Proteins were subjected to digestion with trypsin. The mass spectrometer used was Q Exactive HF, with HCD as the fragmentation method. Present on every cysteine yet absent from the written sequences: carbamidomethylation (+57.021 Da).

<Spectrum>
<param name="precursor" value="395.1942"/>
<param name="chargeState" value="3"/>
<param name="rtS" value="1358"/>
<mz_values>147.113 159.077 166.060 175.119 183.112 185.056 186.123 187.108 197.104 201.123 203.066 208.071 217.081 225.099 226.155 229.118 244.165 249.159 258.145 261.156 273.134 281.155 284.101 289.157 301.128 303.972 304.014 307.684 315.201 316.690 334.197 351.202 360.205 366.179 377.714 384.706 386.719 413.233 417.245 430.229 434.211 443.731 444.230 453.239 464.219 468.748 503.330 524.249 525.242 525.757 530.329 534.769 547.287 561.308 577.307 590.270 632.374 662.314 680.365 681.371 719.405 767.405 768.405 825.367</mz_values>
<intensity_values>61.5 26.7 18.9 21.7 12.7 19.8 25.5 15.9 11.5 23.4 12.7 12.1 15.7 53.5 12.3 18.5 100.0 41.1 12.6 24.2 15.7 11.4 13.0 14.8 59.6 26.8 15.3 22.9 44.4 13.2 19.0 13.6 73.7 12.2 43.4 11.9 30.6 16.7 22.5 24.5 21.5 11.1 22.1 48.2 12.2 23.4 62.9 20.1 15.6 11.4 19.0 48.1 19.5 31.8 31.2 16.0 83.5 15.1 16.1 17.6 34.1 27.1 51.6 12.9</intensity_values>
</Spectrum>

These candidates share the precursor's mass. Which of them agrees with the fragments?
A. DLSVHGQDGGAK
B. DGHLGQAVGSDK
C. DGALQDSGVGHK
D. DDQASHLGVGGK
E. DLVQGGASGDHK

DDQASHLGVGGK, option D.

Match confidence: firm
Peak labels: 147.113 y1, 186.123 y2-H2O, 187.108 y2-NH3, 203.066 a2, 261.156 y3, 334.197 y7++, 377.714 y8++, 413.233 y9++, 417.245 y5, 468.748 y10-NH3++, 530.329 y6, 534.769 y11++